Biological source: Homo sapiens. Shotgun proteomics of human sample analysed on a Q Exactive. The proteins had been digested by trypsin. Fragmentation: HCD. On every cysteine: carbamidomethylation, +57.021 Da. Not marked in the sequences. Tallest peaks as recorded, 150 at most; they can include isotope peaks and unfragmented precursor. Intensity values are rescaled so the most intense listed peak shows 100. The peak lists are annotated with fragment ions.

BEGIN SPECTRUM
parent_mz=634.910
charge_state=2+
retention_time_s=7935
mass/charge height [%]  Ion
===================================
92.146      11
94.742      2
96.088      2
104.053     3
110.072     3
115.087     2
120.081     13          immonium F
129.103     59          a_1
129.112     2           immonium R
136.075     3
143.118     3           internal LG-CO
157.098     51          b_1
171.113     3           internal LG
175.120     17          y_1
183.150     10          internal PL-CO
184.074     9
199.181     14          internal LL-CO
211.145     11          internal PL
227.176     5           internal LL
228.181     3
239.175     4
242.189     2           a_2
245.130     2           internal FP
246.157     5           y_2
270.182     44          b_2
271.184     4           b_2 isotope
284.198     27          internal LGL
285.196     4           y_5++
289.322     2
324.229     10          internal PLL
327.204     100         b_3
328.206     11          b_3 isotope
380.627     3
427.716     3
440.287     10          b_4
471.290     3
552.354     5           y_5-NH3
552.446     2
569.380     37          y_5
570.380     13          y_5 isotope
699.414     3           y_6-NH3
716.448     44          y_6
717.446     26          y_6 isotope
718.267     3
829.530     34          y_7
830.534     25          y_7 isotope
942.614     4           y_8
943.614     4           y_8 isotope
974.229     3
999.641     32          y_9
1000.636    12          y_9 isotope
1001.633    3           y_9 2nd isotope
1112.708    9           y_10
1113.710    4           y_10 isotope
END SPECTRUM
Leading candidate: (+43.01)-LLGLLFPLLAR
Assignment confidence: very strong, 99%
Modifications: carbamylation on the N-terminus
Calculated monoisotopic mass: 1267.8016 Da
Backbone bonds with an ion: 8 of 10
Protein: Importin-4 (IPO4, Q8TEX9)
Residues the ladder does not order: P7-L9